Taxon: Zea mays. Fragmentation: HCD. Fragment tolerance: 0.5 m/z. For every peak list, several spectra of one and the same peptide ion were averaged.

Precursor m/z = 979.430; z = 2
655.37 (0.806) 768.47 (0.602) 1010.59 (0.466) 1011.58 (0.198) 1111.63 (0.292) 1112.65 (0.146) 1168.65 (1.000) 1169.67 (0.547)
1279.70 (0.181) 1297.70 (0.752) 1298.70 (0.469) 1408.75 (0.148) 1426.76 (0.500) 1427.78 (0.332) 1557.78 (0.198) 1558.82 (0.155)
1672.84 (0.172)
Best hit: EGVDMEEGTLEIGMEYR (almost certain, 99%)
Modifications: none; Calculated monoisotopic mass: 1956.8445 Da; Share of listed intensity explained: 100%; Bond coverage: 9 of 16; Order not fixed by the main ion series: E1-V3, L10-E11, G13-R17
Fragment ions: y5 655.37; y6 768.47; y8 1010.59; y8 13C 1011.58; y9 1111.63; y9 13C 1112.65; y10 1168.65; y10 13C 1169.67; y11-H2O 1279.70; y11 1297.70; y11 13C 1298.70; y12-H2O 1408.75; y12 1426.76; y12 13C 1427.78; y13 1557.78; y13 13C 1558.82; y14 1672.84